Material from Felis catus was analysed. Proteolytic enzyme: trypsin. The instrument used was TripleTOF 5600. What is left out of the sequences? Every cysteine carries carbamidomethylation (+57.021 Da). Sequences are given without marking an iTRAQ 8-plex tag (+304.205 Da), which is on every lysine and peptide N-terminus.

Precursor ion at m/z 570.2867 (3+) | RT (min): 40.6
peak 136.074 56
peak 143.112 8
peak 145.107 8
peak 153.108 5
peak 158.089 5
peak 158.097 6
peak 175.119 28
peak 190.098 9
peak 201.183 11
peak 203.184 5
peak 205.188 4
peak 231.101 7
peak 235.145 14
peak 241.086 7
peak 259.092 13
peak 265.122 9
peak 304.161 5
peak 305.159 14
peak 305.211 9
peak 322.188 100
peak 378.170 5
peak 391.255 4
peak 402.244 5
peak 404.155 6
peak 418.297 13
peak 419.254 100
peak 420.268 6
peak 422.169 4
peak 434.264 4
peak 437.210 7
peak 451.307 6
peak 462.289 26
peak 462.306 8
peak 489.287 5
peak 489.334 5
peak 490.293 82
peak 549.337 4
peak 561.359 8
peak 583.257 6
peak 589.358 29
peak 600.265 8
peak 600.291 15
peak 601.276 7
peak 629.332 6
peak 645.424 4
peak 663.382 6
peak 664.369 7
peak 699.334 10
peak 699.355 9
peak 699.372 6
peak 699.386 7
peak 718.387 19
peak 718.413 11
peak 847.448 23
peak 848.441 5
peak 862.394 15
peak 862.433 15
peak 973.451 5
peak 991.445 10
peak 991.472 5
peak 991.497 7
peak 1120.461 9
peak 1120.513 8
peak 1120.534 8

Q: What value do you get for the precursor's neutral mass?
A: From (m/z − 1.00728) × 3 we get 1707.838 Da.

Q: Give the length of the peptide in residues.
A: Residues: 11.

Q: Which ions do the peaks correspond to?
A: {"y1 +R": 175.119, "y2 +F": 322.188, "y3 +D": 437.210, "y5 +VY": 699.355, "y6 +Y": 862.394, "y7 +E": 991.445, "y8 +E": 1120.513, "b1 +N": 419.254, "b2 +A": 490.293, "b3 +V": 589.358, "b4 +E": 718.413, "b5 +E": 847.448, "y2-NH3": 305.159, "y4-NH3": 583.257, "y7-H2O": 973.451, "y9-H2O^2": 601.276, "a1": 391.255, "a2": 462.306, "a3": 561.359, "int(EE)": 259.092, "immonium Y": 136.074, "tag ion": 305.211}

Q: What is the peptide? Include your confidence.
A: NAVEEYVYDFR
Conf.: near certain
Could also be: none

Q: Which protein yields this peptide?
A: Heat shock protein family A (Hsp70) member 4 like (HSPA4L, A0ABI7XGG8), residues 753 to 763.

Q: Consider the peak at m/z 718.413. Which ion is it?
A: The ion b4 gives the peak at m/z 718.413; it corresponds to the first 4 residues (NAVE), charge 1+.